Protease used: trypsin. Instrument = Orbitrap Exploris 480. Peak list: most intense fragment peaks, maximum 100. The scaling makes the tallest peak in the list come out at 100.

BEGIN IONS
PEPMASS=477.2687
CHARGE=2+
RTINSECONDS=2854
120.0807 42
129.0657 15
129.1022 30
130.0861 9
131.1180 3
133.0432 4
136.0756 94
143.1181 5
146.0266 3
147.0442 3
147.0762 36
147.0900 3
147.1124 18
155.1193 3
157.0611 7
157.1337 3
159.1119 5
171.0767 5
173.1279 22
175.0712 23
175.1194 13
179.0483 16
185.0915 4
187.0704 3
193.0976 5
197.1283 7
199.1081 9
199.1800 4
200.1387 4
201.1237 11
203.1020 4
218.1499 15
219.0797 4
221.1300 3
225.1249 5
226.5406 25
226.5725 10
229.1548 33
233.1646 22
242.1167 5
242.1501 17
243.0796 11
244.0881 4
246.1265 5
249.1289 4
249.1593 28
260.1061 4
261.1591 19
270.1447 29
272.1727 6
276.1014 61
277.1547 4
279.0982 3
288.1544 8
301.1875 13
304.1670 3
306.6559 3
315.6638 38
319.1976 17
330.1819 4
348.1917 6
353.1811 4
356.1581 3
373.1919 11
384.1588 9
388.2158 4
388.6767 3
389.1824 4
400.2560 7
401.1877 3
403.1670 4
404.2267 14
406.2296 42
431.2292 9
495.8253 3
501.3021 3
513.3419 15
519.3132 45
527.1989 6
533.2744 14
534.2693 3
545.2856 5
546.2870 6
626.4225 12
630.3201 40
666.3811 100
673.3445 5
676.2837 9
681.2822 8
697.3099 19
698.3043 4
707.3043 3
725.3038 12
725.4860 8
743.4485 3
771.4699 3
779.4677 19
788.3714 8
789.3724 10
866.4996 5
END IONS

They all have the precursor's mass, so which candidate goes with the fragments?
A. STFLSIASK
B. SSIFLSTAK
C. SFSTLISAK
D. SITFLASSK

Answer: B
Matched b and y ions: 2 for A, 10 for B, 3 for C and 3 for D.

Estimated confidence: confident
Peak assignments:
  120.0807 imm. F
  129.1022 y1-H2O
  130.0861 y1-NH3
  147.0762 a2
  147.1124 y1
  157.0611 b2-H2O
  175.0712 b2
  200.1387 y2-H2O
  201.1237 y2-NH3
  218.1499 y2
  270.1447 b3-H2O
  288.1544 b3
  301.1875 y3-H2O
  319.1976 y3
  330.1819 int(SIF-H2O)
  348.1917 int(SIF)
  388.2158 y4-H2O
  406.2296 y4
  501.3021 y5-H2O
  519.3132 y5
  666.3811 y6
  779.4677 y7
  866.4996 y8